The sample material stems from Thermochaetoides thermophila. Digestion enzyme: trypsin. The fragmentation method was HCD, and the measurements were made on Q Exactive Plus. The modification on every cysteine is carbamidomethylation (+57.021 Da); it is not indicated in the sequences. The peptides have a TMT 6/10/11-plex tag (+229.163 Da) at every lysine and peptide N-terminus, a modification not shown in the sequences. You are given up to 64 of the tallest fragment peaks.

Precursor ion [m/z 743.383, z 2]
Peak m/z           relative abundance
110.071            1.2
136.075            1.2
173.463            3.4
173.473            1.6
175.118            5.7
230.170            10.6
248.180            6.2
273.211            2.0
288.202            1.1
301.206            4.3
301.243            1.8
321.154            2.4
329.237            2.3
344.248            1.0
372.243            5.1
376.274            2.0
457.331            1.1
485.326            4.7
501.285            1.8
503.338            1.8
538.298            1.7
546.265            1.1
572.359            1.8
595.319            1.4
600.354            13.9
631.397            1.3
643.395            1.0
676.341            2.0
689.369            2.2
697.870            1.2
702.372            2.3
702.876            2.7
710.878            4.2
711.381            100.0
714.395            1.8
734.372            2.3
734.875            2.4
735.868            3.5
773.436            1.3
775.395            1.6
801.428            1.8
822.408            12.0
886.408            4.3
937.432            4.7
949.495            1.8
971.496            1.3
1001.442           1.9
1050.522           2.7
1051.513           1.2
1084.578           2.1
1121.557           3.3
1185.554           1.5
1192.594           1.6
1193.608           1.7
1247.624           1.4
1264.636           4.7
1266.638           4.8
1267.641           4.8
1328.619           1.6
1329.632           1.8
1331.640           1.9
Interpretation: AALN[+0.9840]NSM[+15.9949]SLYR (confident)
Modifications: deamidation on N4 and oxidation on M7
Molecular formula: C60[13C]4H105N16[15N]O21S
Calculated mass: 1484.7496 Da
Share of listed intensity explained: 72%
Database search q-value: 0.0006
Protein's organism: Chaetomium thermophilum
Precursor neutral mass: 1484.751 Da
Assignments: [(711.381, "p-CH4SO++"), (600.354, "b4"), (822.408, "y7-CH4SO"), (230.170, "tag ion"), (175.118, "y1"), (372.243, "b2"), (485.326, "b3"), (937.432, "y8-CH4SO"), (301.206, "b1"), (886.408, "y7"), (1121.557, "y10-CH4SO"), (1050.522, "y9-CH4SO"), (734.875, "p-H2O++ isotope"), (321.154, "y2-NH3"), (734.372, "p-H2O++"), (1084.578, "b9-CH4SO"), (273.211, "a1"), (572.359, "a4"), (801.428, "b6"), (714.395, "b5"), (538.298, "y4"), (1185.554, "y10"), (773.436, "a6"), (971.496, "b8-CH4SO"), (136.075, "immonium Y"), (457.331, "a3"), (344.248, "a2")]